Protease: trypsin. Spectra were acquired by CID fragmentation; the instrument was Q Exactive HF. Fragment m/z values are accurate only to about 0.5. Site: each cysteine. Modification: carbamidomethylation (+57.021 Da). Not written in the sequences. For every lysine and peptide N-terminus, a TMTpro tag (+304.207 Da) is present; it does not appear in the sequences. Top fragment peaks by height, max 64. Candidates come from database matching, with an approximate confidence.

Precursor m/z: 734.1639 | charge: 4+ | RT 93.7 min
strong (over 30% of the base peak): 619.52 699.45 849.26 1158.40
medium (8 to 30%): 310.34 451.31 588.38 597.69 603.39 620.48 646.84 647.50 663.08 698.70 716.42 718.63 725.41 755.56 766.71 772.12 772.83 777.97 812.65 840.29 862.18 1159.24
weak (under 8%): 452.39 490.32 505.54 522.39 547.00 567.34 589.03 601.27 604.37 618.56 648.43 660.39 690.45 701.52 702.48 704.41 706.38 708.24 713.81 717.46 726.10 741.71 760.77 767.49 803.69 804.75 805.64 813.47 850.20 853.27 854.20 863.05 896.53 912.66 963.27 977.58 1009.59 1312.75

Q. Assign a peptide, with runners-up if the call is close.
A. NALPPVLTTVNGQSPPEHSAPAK, very strong

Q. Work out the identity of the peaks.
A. 310.34 y3++ | 451.31 y1+ | 452.39 y1+ iso1 | 490.32 b2+ | 603.39 b3+ | 604.37 b3+ iso1 | 619.52 y3+ | 620.48 y3+ iso1 | 663.08 y10++ | 690.45 y4+ | 741.71 b12++ | 755.56 y12++ | 777.97 y20+++ | 812.65 y13++ | 840.29 b14-H2O++ | 849.26 b14++ | 862.18 y14++ | 912.66 y15++ | 963.27 y16++ | 1009.59 b7+ | 1158.40 b20++

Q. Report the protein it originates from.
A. La-related protein 1 (LARP1, Q6PKG0), residues 130 to 152.